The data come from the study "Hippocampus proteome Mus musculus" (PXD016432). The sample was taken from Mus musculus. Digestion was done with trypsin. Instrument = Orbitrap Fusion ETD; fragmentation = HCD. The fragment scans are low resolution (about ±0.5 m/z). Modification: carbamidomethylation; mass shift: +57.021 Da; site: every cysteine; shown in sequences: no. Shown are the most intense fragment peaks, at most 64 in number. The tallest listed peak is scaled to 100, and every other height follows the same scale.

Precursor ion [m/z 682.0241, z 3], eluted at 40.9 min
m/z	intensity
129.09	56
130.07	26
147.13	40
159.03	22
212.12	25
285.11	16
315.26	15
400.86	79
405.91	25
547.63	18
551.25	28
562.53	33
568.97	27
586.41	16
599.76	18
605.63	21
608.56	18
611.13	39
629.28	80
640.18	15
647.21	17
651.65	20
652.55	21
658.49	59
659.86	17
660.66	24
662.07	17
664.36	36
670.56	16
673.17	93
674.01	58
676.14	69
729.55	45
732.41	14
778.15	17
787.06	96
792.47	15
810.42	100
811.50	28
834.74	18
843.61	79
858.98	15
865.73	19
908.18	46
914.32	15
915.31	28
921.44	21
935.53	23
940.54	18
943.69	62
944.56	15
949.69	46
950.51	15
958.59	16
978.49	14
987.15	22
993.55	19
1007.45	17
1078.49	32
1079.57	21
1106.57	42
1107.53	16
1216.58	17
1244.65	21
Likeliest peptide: ASAELDIKDVSDERLSPAK
ID confidence: firm, 99%
Chemical formula: C86H146N24O33
Calculated mass: 2043.0484 Da
Matched intensity: 56%
Cleavages seen: 14 of 18
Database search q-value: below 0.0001
Species: Mus musculus
Neutral mass: 2043.050 Da
Assigned peaks: 129.09 y1-H2O; 147.13 y1; 159.03 b2; 212.12 b3-H2O; 315.26 y3; 400.86 y7^2; 551.25 y10^2; 658.49 y18^3; 673.17 y12^2; 676.14 p-H2O^3; 729.55 y13^2; 778.15 y14-H2O^2; 787.06 y14^2; 810.42 b8-H2O; 811.50 b8-H2O M+1; 843.61 y15^2; 865.73 b16^2; 908.18 y16^2; 914.32 b17^2; 915.31 y8; 940.54 b18-H2O^2; 943.69 y17^2; 949.69 b18^2; 987.15 y18^2; 1216.58 y11; 1244.65 b12